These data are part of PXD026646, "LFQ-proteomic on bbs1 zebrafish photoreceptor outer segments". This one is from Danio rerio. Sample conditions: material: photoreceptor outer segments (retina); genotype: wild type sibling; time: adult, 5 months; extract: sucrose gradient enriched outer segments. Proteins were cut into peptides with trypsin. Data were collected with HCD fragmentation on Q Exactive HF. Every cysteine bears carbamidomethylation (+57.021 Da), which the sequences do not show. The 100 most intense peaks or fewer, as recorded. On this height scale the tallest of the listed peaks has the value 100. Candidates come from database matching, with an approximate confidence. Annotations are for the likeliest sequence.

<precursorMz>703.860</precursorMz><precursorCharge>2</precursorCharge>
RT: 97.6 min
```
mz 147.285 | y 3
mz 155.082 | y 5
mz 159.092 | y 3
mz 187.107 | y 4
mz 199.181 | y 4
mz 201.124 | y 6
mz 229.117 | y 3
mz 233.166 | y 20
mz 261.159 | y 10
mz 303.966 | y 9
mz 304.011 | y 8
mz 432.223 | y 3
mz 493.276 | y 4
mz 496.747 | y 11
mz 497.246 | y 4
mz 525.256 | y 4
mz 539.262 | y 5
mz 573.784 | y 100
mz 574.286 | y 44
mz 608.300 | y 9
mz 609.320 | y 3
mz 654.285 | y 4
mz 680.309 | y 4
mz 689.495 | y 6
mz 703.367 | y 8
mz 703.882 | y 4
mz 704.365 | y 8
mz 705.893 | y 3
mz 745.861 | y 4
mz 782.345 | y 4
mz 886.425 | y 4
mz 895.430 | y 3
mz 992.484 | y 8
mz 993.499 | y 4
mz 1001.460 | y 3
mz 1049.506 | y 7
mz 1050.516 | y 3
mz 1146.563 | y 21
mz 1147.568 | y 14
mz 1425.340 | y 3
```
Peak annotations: 539.262 y4, 654.285 y5, 782.345 y6, 895.430 y7, 992.484 y8, 496.747 y8 2+, 1049.506 y9, 525.256 y9 2+, 573.784 y10 2+, 261.159 b2, 1146.563 b10, 233.166 a2, 155.082 int PG, 493.276 int PGPLQ, 608.300 int PGPLQD, 497.246 y8 2+ iso1, 574.286 y10 2+ iso1, 1050.516 y9 iso1, 1147.568 b10 iso1
Proposed peptide: FLPGPLQDMFNK
Match confidence: very strong, 99%
Alternative assignments: nothing close
Bonds covered: 8 of 11; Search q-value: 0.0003; From protein: Complexin-1 (cplx1, A0A8M2BKM7); Residues whose order the peaks leave open: F1-L2, M9-F10, N11-K12